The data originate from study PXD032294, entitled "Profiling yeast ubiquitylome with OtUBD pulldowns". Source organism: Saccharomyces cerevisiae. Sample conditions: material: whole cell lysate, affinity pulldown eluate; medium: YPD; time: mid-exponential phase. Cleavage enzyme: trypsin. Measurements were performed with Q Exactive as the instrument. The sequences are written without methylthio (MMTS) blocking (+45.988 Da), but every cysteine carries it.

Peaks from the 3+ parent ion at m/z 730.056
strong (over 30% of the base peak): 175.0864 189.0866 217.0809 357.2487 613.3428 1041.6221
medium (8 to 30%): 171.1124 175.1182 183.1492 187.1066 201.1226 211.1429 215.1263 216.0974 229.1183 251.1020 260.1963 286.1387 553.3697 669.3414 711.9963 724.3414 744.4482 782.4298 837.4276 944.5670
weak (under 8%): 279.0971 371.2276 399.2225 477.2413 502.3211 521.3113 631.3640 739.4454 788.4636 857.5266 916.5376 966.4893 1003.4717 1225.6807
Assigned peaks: 260.1963 -> y2 | 357.2487 -> y3 | 553.3697 -> y5 | 739.4454 -> y6 | 171.1124 -> b2 | 399.2225 -> b4 | 371.2276 -> a4
Rank 1: LGLDYVDLYLM(ox)HWPVPLK (0.90)
Intensity explained: 17%
Protein: Aldehyde reductase YPR1 (YPR1, Q12458)
Protein positions: 101-118
Protein's organism: Saccharomyces cerevisiae
Measured neutral mass: 2187.146 Da
Order taken from the database: L1-G2, L3-D4, Y5-H12, P14-V15, L17-K18